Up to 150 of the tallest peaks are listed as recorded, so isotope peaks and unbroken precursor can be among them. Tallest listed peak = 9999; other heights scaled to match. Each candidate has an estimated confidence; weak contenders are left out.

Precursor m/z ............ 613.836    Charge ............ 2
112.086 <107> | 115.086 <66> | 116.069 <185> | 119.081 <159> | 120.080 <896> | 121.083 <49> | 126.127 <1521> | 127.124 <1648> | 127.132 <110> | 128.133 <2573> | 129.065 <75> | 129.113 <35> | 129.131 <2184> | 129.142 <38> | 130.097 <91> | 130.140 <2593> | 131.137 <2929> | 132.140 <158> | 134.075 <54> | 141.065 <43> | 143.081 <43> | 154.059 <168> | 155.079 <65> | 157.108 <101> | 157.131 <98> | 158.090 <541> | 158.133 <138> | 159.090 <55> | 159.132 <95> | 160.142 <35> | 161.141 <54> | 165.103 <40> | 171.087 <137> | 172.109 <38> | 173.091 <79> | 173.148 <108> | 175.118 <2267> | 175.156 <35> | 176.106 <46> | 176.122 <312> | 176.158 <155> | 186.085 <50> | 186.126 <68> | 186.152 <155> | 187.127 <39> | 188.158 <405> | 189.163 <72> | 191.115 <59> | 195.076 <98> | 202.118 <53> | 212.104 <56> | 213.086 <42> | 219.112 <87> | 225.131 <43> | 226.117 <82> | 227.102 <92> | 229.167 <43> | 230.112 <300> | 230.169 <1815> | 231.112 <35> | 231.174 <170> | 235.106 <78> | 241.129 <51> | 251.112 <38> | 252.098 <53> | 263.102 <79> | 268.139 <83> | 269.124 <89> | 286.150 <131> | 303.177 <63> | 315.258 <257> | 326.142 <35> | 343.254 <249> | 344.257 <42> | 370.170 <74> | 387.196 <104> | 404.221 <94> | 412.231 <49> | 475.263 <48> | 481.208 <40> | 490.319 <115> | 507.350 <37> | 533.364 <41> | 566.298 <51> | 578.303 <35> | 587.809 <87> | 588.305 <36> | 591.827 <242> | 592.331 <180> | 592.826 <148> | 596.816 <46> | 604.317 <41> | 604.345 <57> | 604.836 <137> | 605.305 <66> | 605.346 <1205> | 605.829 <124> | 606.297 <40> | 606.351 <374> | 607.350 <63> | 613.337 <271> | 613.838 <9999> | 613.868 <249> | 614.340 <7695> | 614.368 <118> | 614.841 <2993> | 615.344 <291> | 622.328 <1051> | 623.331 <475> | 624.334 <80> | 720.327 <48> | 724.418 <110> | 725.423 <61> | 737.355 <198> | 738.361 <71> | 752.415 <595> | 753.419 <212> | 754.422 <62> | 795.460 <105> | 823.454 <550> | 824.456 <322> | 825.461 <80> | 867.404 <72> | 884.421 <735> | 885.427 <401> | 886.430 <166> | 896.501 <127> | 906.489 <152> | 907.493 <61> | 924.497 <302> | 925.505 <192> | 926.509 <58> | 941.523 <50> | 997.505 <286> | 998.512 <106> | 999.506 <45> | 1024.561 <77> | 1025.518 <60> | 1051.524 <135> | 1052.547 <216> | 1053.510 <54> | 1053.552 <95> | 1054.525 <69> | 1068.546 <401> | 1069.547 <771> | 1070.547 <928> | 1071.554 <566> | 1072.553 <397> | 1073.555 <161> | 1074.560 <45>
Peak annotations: 175.118 y1, 303.177 y2, 404.221 y3, 475.263 y4, 622.328 y5, 737.355 y6, 884.421 y7, 343.254 b1, 490.319 b2, 605.346 b3, 752.415 b4, 823.454 b5, 924.497 b6, 1052.547 b7, 157.108 y1-H2O, 158.090 y1-NH3, 286.150 y2-NH3, 387.196 y3-NH3, 604.317 y5-H2O, 605.305 y5-NH3, 720.327 y6-NH3, 867.404 y7-NH3, 906.489 b6-H2O, 315.258 a1, 724.418 a4, 795.460 a5, 896.501 a6, 1024.561 a7, 604.836 parent-H2O++, 613.838 parent++, 155.079 int(AT-H2O), 173.091 int(AT), 191.115 int(FA-CO), 202.118 int(TQ-CO), 212.104 int(TQ-H2O), 219.112 int(FA), 230.112 int(TQ), 235.106 int(FD-CO), 263.102 int(FD), 481.208 int(FDFA), 112.086 immonium R-NH3, 120.080 immonium F, 129.113 immonium R, 230.169 whole tag, 126.127 tag reporter, 127.124 tag reporter, 127.132 tag reporter, 128.133 tag reporter, 129.131 tag reporter, 129.142 tag reporter, 130.140 tag reporter, 131.137 tag reporter, 121.083 immonium F isotope, 132.140 tag reporter isotope, 176.122 y1 isotope, 231.174 whole tag isotope, 344.257 b1 isotope, 606.351 b3 isotope, 607.350 b3 2nd isotope, 614.340 parent++ isotope, 614.841 parent++ 2nd isotope, 615.344 parent++ 3rd isotope, 623.331 y5 isotope, 624.334 y5 2nd isotope, 725.423 a4 isotope, 738.361 y6 isotope, 753.419 b4 isotope, 754.422 b4 2nd isotope, 824.456 b5 isotope, 825.461 b5 2nd isotope, 885.427 y7 isotope, 886.430 y7 2nd isotope, 907.493 b6-H2O isotope, 925.505 b6 isotope, 926.509 b6 2nd isotope, 1053.552 b7 isotope
Interpretation: (tmt)-IFDFATQR
Certainty: very high
Other candidates: n/a
Calculated mass: 1225.6658 Da | Explained intensity: 85% | Bonds covered: 7 of 7 | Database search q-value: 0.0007 | Residues the ladder does not order: none

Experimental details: EVs isolated from culture medium; proteins extracted with an exosome protein kit, reduced with DTT, alkylated with iodoacetamide, trypsin digested, C18 desalted, TMT labelled, HPLC fractionated, LC-MS/MS, MaxQuant. The sample: organism: Haematococcus pluvialis; material: extracellular vesicles from culture medium; treatment: high light (350 µmol/m2/s) and sodium acetate (45 mM) stress; extract: exosome protein extraction kit, tryptic peptides; method: TMT labelling, HPLC fractionation, LC-MS/MS. The protein sample was treated with trypsin for digestion.